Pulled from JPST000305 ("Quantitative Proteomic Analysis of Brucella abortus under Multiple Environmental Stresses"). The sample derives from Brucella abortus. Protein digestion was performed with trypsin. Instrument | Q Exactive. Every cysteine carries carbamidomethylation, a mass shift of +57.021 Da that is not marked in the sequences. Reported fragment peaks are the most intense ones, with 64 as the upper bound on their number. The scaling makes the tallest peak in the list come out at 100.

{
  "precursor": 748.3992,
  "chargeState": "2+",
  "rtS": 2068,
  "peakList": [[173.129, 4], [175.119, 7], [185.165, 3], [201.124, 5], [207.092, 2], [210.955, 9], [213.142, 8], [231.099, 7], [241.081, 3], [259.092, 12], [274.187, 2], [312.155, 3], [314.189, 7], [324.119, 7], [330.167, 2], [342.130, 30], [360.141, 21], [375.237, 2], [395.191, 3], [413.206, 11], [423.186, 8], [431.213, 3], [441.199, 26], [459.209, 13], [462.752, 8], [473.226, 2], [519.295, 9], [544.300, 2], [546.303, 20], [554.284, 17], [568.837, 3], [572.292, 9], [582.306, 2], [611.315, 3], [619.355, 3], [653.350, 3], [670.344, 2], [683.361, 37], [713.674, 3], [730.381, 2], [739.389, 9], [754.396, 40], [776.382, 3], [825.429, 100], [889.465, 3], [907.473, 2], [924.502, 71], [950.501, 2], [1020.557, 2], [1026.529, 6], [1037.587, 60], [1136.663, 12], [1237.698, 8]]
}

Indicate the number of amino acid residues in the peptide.
Residue count: 14.

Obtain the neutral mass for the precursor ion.
The calculation (m/z − 1.00728) × 2 returns 1494.784 Da.

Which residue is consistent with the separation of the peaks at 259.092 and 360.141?
The residue matching the gap of 101.049 is threonine (T), residue mass 101.048.

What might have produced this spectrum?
{"EETVLVAAHGNSLR": 0.99}

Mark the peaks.
825.429 is y8, 924.502 is y9, 1037.587 is y10, 754.396 is y7, 683.361 is y6, 342.130 is b3-H2O, 441.199 is b4-H2O, 360.141 is b3, 546.303 is y5, 554.284 is b5-H2O, 459.209 is b4, 1136.663 is y11, 259.092 is b2, 519.295 is y10^2+, 739.389 is prec-H2O^2+, 572.292 is b5, 1237.698 is y12, 462.752 is y9^2+, 175.119 is y1, 231.099 is a2, 201.124 is internal TV, 173.129 is internal TV-CO, 431.213 is a4, 653.350 is b6-H2O, 241.081 is b2-H2O, 619.355 is y12^2+, 312.155 is internal ETV-H2O, 568.837 is y11^2+, 375.237 is y3, 907.473 is y9-NH3, 544.300 is a5, 1020.557 is y10-NH3, 330.167 is internal ETV, 950.501 is b9

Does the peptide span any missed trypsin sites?
None were missed.